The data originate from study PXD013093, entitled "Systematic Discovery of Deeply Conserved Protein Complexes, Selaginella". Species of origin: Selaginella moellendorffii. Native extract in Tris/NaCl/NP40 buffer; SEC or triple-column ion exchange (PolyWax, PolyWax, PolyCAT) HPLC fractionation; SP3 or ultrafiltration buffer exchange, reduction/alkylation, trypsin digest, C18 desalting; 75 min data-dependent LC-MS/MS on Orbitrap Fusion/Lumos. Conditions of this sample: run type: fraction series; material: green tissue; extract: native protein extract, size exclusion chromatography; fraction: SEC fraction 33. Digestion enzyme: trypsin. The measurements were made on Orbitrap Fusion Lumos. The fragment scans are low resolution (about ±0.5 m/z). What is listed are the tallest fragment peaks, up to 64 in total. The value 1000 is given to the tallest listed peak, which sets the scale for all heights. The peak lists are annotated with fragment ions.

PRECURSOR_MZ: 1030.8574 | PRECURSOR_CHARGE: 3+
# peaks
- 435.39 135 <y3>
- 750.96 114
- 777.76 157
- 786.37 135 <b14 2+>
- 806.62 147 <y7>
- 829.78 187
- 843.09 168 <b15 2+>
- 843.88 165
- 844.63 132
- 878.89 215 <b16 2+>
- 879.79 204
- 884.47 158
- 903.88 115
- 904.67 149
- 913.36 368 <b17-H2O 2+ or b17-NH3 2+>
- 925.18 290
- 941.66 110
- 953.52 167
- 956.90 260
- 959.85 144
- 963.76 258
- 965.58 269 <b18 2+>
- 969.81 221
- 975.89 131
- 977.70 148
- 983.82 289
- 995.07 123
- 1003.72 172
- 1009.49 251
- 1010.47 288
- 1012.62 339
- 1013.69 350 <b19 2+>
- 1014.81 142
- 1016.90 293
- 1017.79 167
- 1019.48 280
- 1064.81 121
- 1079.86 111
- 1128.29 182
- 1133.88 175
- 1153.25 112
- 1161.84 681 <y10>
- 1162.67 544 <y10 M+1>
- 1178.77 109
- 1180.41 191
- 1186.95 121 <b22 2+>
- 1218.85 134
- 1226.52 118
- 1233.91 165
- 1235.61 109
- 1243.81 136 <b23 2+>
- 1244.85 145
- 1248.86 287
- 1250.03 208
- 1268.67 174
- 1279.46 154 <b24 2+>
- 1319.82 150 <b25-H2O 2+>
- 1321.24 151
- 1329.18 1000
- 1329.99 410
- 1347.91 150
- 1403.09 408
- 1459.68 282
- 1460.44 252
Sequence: ANPFITQLEHYLSGLASSPEESNAVFIR
Estimated confidence: good, 90%
Formula: C139H212N36O44; Monoisotopic mass: 3089.5458 Da; Precursor error: +1.5 ppm; Share of listed intensity explained: 25%; Taxon: Selaginella moellendorffii; Order taken from the database: A1-G14, F26-R28